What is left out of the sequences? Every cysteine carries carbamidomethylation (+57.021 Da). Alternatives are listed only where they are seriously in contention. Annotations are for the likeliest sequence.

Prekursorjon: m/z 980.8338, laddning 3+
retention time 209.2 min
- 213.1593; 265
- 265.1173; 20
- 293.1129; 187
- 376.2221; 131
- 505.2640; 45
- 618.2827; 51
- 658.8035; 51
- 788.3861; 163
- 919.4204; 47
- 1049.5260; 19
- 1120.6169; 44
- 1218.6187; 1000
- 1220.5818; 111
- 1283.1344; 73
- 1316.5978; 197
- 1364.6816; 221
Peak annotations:
| m/z | ion |
|---|---|
| 618.2827 | y6 |
| 788.3861 | y8 |
| 919.4204 | y9 |
| 1316.5978 | y12 |
| 658.8035 | y12^2 |
| 1049.5260 | y20^2 |
| 1218.6187 | y24^2 |
| 1283.1344 | y25^2 |
| 213.1593 | b2 |
| 376.2221 | b3 |
| 505.2640 | b4 |
| 265.1173 | internal YE-CO |
| 293.1129 | internal YE |
Candidates, best first:
1) LVYEPGALGRPGLVMAPNWMGIGEGAER, very likely, 90%
PTMs: none
Formula: C131H206N36O37S2
Calculated mass: 2939.4786 Da
Error: +0.3 ppm
Share of listed intensity explained: 86%
Bonds covered: 8 of 27
Protein: Dienelactone hydrolase family protein (PP_4178, Q88FC0)
Taxon: Pseudomonas putida
Order taken from the database: L1-V2, P5-L8, G9-A16, P17-W19, G21-I22, G23-R28

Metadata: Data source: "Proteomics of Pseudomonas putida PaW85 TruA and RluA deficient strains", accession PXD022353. The sample under study is from Pseudomonas putida KT2440. Sample conditions: strain: PaW85 (KT2440 isogenic); material: whole cells; genotype: truA deletion; medium: M9 glucose + casamino acids; time: mid-log phase. The enzyme used for digestion was trypsin. Run on LTQ Orbitrap XL.